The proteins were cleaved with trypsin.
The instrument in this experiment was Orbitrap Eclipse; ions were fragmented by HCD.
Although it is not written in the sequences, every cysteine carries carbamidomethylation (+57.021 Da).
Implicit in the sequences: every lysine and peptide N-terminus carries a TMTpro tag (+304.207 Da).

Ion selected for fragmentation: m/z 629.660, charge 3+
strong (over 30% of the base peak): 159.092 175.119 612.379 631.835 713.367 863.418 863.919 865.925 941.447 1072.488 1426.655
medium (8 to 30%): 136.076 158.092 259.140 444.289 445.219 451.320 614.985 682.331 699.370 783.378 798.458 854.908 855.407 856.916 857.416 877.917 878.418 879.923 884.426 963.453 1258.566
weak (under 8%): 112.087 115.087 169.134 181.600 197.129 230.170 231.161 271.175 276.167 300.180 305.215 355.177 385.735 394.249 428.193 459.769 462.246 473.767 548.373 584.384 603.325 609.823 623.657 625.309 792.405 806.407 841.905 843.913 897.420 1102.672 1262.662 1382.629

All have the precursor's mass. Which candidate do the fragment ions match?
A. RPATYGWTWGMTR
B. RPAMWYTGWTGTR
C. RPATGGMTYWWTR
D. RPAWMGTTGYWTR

D, peptide RPAWMGTTGYWTR. Matched b and y ions stand at 7 for A, 9 for B, 10 for C and 18 for D.

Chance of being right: 0.99
Peaks accounted for:
175.119	y1
276.167	y2
462.246	y3
625.309	y4
682.331	y5
783.378	y6
884.426	y7
941.447	y8
1072.488	y9
1258.566	y10
1426.655	y12
231.161	b1++
473.767	b5++
603.325	b8++
1262.662	b9
631.835	b9++
713.367	b10++
806.407	b11++
158.092	y1-NH3
259.140	y2-NH3
445.219	y3-NH3
271.175	b2-NH3++
612.379	b3-NH3
798.458	b4-NH3
623.657	prec-H2O+++
355.177	int. PAW
112.087	imm R-NH3
136.076	imm Y
159.092	imm W
305.215	cleaved tag